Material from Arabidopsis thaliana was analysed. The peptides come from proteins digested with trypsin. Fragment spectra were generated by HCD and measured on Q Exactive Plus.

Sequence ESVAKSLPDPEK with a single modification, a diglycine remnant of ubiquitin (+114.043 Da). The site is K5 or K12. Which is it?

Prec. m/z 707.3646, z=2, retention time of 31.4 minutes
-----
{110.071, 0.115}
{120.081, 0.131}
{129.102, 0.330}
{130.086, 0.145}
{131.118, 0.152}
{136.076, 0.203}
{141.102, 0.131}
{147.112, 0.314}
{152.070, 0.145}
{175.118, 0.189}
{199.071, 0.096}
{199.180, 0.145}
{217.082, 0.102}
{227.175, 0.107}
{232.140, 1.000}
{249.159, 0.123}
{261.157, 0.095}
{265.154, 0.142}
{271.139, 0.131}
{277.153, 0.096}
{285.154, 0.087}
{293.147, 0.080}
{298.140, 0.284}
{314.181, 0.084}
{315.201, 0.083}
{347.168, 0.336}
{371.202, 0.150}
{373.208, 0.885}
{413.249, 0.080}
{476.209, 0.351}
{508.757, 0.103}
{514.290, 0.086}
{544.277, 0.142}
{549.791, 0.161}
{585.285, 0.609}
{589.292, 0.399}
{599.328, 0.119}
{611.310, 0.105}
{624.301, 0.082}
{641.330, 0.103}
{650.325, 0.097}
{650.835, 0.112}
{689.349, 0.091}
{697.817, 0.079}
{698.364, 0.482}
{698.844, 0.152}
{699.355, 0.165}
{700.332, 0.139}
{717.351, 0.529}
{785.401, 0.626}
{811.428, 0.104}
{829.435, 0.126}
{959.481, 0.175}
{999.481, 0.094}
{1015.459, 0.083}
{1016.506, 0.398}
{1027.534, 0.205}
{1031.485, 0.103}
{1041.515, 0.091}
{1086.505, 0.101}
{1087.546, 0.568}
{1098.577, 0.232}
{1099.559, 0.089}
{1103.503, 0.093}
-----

The fragment evidence, y1 at 147.112, y3 at 373.208 and y7 at 785.401, agrees with K5 but not with K12. The answer is K5, corresponding to ESVAK[GG]SLPDPEK.

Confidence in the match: confident
Annotated peaks: 147.112 -> y1; 373.208 -> y3; 585.285 -> y5; 698.364 -> y6; 785.401 -> y7; 1027.534 -> y8; 1098.577 -> y9; 549.791 -> y9²⁺; 599.328 -> y10²⁺; 217.082 -> b2; 829.435 -> b7; 1041.515 -> b9; 129.102 -> y1-H2O; 130.086 -> y1-NH3; 199.071 -> b2-H2O; 298.140 -> b3-H2O; 611.310 -> b5-H2O; 811.428 -> b7-H2O; 698.844 -> parent-NH3²⁺; 413.249 -> internal-VAK[GG]